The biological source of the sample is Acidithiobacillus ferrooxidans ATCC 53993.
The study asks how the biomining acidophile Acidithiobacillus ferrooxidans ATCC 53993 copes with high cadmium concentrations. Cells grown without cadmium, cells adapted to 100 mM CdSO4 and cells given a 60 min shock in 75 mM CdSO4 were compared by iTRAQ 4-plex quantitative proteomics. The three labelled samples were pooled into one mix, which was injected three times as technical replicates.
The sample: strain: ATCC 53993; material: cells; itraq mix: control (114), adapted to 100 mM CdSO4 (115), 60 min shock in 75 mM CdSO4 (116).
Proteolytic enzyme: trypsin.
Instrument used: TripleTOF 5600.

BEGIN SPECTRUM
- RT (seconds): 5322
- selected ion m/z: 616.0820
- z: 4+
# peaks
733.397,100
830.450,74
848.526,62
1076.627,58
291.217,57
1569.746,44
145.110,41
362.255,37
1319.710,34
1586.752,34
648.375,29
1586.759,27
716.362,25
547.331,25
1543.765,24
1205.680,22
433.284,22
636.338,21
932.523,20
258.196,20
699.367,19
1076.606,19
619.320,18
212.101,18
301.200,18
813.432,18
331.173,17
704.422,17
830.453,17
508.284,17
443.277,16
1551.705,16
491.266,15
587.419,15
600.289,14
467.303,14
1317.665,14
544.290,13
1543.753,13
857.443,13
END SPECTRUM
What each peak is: 508.284 y4; 636.338 y5 +Q; 733.397 y6 +P; 830.453 y7 +P; 716.362 y17 3+; 587.419 b3 +(itraq4)-VAK(itraq4); 848.526 b5 +FN; 1076.627 b7 +ID; 1205.680 b8 +E; 1319.710 b9 +N; 491.266 y4-NH3; 619.320 y5-NH3; 813.432 y7-NH3; 145.110 cleaved tag
Top candidate: (itraq4)-VAK(itraq4)FNIDENPNTPPQYGIR
Est. probability: 0.99
Mods: an iTRAQ 4-plex tag on the N-terminus and an iTRAQ 4-plex tag on K3
Elemental formula: C105[13C]6H173N29[15N]2O32
Mass error: -0.6 ppm
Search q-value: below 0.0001
Protein: Thioredoxin (DN052_04375, A0A1S6GPA7)
Neutral mass: 2460.299 Da